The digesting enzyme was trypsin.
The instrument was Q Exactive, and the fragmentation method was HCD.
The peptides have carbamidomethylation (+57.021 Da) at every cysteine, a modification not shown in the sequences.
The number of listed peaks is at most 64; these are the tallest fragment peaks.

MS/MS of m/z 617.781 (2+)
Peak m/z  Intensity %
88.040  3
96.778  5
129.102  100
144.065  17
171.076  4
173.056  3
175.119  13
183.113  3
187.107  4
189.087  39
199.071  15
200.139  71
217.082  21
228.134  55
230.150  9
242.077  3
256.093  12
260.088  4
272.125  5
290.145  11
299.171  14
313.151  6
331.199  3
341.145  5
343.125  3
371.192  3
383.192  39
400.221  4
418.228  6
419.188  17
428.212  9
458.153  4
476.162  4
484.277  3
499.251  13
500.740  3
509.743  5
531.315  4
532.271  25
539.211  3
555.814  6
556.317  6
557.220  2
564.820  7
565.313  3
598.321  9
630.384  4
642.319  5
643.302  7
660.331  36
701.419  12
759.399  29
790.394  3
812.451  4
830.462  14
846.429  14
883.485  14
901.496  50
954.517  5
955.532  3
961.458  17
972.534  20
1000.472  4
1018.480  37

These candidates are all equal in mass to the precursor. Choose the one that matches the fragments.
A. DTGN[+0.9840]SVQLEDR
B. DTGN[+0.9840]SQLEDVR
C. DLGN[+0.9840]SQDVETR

Answer: A
The counts of b and y ions that match are 12 for A, 8 for B and 1 for C.

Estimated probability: 99%
Fragment ions: 88.04: a1, 175.12: y1, 189.09: a2, 199.07: b2-H2O, 217.08: b2, 242.08: GN[+0.9840]S-H2O internal, 256.09: b3-H2O, 260.09: GN[+0.9840]S internal, 290.15: y2, 371.19: QLE internal, 419.19: y3, 458.15: b5-H2O, 476.16: b5, 500.74: y9-H2O^2, 509.74: y9^2, 532.27: y4, 557.22: b6-H2O, 642.32: y5-H2O, 643.30: y5-NH3, 660.33: y5, 759.40: y6, 846.43: y7, 961.46: y8, 1000.47: y9-H2O, 1018.48: y9